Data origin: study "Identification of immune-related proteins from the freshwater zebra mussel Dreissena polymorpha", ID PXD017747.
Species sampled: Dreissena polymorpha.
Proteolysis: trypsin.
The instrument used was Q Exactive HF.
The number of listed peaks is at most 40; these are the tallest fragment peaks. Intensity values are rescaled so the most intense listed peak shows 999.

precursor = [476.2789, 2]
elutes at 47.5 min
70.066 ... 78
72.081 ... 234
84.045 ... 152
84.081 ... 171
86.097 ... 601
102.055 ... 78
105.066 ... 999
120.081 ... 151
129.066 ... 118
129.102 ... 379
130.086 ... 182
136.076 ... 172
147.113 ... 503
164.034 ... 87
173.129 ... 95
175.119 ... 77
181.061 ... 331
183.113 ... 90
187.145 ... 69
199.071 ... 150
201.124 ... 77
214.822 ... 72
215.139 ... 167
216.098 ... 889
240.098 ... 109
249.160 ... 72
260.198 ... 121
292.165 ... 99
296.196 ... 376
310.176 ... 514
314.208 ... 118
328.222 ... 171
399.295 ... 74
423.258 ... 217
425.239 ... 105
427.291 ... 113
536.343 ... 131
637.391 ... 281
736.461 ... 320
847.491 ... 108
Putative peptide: SQVTLLYK
Est. probability: 99%
PTMs: none
Molecular formula: C44H74N10O13
Precursor mass error: -0.5 ppm
Share of listed intensity explained: 72%
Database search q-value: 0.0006
Precursor neutral mass: 950.543 Da
Residues the ladder does not order: S1-Q2
Peaks accounted for: imm(V) at 72.08, imm(Q-NH3) at 84.05, imm(K-NH3) at 84.08, imm(L/I) at 86.10, y_1-H2O at 129.10, y_1-NH3 at 130.09, imm(Y) at 136.08, y_1 at 147.11, VT-CO internal at 173.13, VT-H2O internal at 183.11, TL-CO internal at 187.15, b_2-NH3 at 199.07, VT internal at 201.12, TL internal at 215.14, b_2 at 216.10, y_2-H2O at 292.17, VTL-H2O internal at 296.20, y_2 at 310.18, VTL internal at 314.21, TLL internal at 328.22, y_3 at 423.26, VTLL internal at 427.29, y_4 at 536.34, y_5 at 637.39, y_6 at 736.46, y_7-NH3 at 847.49